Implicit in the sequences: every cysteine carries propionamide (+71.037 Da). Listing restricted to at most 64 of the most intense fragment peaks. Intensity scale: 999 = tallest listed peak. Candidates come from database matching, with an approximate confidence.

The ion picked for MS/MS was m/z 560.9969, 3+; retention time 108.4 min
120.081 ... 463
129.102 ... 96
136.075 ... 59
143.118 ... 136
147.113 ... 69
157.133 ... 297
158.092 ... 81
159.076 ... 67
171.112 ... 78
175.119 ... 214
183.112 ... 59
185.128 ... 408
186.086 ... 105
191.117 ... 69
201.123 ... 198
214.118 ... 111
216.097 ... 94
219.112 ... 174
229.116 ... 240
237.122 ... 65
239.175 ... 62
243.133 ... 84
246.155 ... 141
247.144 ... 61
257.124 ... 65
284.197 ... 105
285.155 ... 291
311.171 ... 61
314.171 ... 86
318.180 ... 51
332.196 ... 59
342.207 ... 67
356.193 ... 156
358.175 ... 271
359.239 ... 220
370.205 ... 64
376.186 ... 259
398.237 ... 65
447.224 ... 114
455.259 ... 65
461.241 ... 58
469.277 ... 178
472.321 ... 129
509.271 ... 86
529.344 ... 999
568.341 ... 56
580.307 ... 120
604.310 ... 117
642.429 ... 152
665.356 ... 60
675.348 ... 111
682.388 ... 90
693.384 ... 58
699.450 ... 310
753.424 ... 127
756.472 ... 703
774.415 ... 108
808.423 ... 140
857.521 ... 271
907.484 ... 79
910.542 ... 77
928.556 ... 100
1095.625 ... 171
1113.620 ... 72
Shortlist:
* LAVNAVGGAATGGLGLLAR, 99%
Modifications: none; Precursor error: +0.4 ppm; Share of listed intensity explained: 62%; Cleavages seen: 16 of 18; From protein: Uncharacterized protein (PANT1444_LOCUS19508, A0A7S0I1W4); Precursor neutral mass: 1679.969 Da; Residues whose order the peaks leave open: L1-A2
Peaks accounted for:
  143.118 internal AV-28
  157.133 a2
  158.092 y1-17
  159.076 internal TG
  171.112 internal AV
  175.119 y1
  185.128 b2
  186.086 internal NA
  214.118 internal VN
  216.097 internal TGG
  246.155 y2
  257.124 internal GGAA
  284.197 b3
  285.155 internal AVN
  356.193 internal AVNA
  359.239 y3
  398.237 b4
  469.277 b5
  472.321 y4
  529.344 y5
  568.341 b6
  642.429 y6
  665.356 b8-17
  682.388 b8
  699.450 y7
  753.424 b9
  756.472 y8
  857.521 y9
  910.542 y10-18
  928.556 y10
  1095.625 y13-18

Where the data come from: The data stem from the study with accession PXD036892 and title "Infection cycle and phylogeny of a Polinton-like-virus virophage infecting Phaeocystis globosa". The study isolates and characterises a virophage (PgVV-14T) that co-infects the alga Phaeocystis globosa together with the giant virus PgV-14T. Proteomics was done on purified viral particles, a virophage-only lysate, and infected versus control cells at early, middle and late infection (4, 6 and 8 h). Conditions of this sample: method: Q Exactive HF. Cleavage enzyme: trypsin. Fragmentation: HCD.